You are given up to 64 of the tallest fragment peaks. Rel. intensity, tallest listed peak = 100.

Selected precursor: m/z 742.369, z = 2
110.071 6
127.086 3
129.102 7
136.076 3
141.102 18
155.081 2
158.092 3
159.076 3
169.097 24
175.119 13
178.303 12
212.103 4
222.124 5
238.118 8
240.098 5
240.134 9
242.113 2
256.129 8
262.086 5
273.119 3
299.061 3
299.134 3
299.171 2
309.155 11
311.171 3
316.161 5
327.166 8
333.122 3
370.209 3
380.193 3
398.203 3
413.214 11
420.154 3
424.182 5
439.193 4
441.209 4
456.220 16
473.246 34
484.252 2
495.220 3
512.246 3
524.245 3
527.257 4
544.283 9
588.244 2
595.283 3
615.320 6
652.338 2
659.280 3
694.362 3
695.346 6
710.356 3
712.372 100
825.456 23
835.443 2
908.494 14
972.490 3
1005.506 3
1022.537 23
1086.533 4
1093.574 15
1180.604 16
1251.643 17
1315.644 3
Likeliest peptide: APASANM[+15.9949]LPAAPGSGR
Match confidence: high, 99%
Elemental formula: C61H102N20O21S; Matched intensity: 85%; Backbone bonds with an ion: 11 of 15; Protein: separase (O3P69_008877, A0AAW0TS28); Location: 45-60; Organism: Scylla paramamosain; Order taken from the database: A1-P2, P12-G15
Peak identities:
110.071 6 ?
127.086 3 int. PG-CO
129.102 7 ?
136.076 3 ?
141.102 18 a2
155.081 2 int. PG
158.092 3 y1-NH3
159.076 3 int. AS
169.097 24 b2
175.119 13 y1
178.303 12 ?
212.103 4 ?
222.124 5 b3-H2O
238.118 8 int. PAS-H2O
240.098 5 ?
240.134 9 b3
242.113 2 int. PGS
256.129 8 int. PAS
262.086 5 int. NM[+15.9949]
273.119 3 int. SAN
299.061 3 ?
299.134 3 int. PGSG
299.171 2 a4
309.155 11 b4-H2O
311.171 3 ?
316.161 5 ?
327.166 8 b4
333.122 3 int. ANM[+15.9949]
370.209 3 a5
380.193 3 b5-H2O
398.203 3 b5
413.214 11 ?
420.154 3 int. SANM[+15.9949]
424.182 5 ?
439.193 4 ?
441.209 4 int. PASAN
456.220 16 y5-NH3
473.246 34 y5
484.252 2 a6
495.220 3 b6-NH3
512.246 3 b6
524.245 3 ?
527.257 4 y6-NH3
544.283 9 y6
588.244 2 int. PASANM[+15.9949]
595.283 3 b7-CH4SO
615.320 6 y7
652.338 2 ?
659.280 3 b7
694.362 3 y8-H2O
695.346 6 y8-NH3
710.356 3 ?
712.372 100 y8
825.456 23 y9
835.443 2 ?
908.494 14 y10-CH4SO
972.490 3 y10
1005.506 3 ?
1022.537 23 y11-CH4SO
1086.533 4 y11
1093.574 15 y12-CH4SO
1180.604 16 y13-CH4SO
1251.643 17 y14-CH4SO
1315.644 3 y14

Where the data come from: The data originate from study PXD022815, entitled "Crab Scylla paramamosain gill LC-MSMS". The sample was obtained from Scylla paramamosain. The digest was prepared with trypsin. Recorded with HCD fragmentation (instrument: Orbitrap Fusion Lumos).